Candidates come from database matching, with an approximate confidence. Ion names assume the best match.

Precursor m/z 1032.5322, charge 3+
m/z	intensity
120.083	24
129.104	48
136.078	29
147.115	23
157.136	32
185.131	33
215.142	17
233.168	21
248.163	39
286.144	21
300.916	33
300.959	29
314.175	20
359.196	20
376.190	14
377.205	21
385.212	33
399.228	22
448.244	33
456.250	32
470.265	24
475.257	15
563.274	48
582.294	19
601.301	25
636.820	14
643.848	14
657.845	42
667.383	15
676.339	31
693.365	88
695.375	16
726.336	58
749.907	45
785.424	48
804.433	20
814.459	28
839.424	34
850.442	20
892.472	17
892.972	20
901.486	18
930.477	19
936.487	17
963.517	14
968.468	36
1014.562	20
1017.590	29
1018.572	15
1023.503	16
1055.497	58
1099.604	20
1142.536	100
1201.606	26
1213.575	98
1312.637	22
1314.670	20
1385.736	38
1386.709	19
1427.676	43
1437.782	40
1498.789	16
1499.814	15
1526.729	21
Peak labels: y1+ (147.115) | y2+ (248.163) | y3+ (377.205) | y4+ (448.244) | y5+ (563.274) | y6+ (726.336) | y7+ (839.424) | y8+ (968.468) | y9+ (1055.497) | y10+ (1142.536) | y11+ (1213.575) | y12+ (1312.637) | y13+ (1427.676) | y14+ (1526.729) | b2+ (185.131) | b3+ (314.175) | b4+ (385.212) | b5+ (456.250) | b7+ (676.339) | b8+ (804.433) | b9+ (901.486) | b12+ (1201.606) | b12++ (601.301) | b13+ (1314.670) | b13++ (657.845) | b14+ (1385.736) | b14++ (693.365) | b15+ (1498.789) | b15++ (749.907) | b16++ (785.424) | b18++ (892.472) | y1-H2O+ (129.104) | y3-H2O+ (359.196) | a2+ (157.136) | int. AVD (286.144) | int. IAVD (399.228) | int. PGQDIA (582.294) | immonium Y (136.078) | b18++ isotope (892.972)
Hits:
- AIEAAGYKPGQDIAIAVDVASSELYDAETK (confidence 99%)
Elemental formula: C136H215N33O49
Theoretical neutral mass: 3094.5346 Da
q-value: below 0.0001
Measured neutral mass: 3094.575 Da

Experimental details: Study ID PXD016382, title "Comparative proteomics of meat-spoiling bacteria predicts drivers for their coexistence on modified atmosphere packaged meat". The digestion used trypsin. Acquisition details: instrument Q Exactive HF-X, fragmentation HCD.